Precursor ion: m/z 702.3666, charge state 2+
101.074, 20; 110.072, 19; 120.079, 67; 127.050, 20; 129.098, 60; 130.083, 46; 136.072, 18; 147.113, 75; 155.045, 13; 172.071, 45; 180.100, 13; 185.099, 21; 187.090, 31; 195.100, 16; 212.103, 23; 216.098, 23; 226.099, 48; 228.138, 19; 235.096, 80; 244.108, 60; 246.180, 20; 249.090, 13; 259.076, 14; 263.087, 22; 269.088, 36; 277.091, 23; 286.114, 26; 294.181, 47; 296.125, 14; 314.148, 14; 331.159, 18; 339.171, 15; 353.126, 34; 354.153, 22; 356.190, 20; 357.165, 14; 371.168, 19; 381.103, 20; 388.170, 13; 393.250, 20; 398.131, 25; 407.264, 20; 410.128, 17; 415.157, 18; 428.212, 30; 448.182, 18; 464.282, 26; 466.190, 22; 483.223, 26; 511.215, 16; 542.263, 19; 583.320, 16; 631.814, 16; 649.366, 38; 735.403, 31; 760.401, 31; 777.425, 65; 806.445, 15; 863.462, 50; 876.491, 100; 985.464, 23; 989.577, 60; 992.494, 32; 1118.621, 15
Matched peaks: 120.08 [immonium F], 147.11 [y1], 155.05 [b2-NH3], 172.07 [b2], 269.09 [b3-NH3], 286.11 [b3], 294.18 [y2], 356.19 [int NQL], 371.17 [int QNQ], 398.13 [b4-NH3], 407.26 [y3], 415.16 [b4], 511.22 [b5-NH3], 649.37 [y5], 760.40 [y6-NH3], 777.43 [y6], 876.49 [y7], 989.58 [y8], 1118.62 [y9]
Candidate sequences:
1. GNNELVQNQLFK, probability 99%
Theoretical neutral mass: 1402.7205 Da; Precursor mass error: -1.3 ppm; Intensity explained: 39%; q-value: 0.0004; Neutral mass: 1402.719 Da; Order taken from the database: G1-N2, N8-Q9
Another precursor seems to contribute: C[Methylthio]LM[Oxidation]EGAGDVAFVK, 2+, precursor 701.31. Ions: 246.18 [y2], 263.09 [b2], 393.25 [y3], 735.40 [y7], 806.45 [y8], 863.46 [y9]

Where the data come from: The sample was obtained from Campylobacter jejuni subsp. jejuni 81116. Periplasmic extracts (TSE osmotic shock), TCA precipitation, TCEP reduction, MMTS blocking, trypsin digestion, Oasis SPE; nanoAcquity UPLC BEH C18 (160 min ACN gradient) coupled to Q Exactive; pooled samples also measured in three m/z ranges. The digest was prepared with trypsin. The instrument was Q Exactive.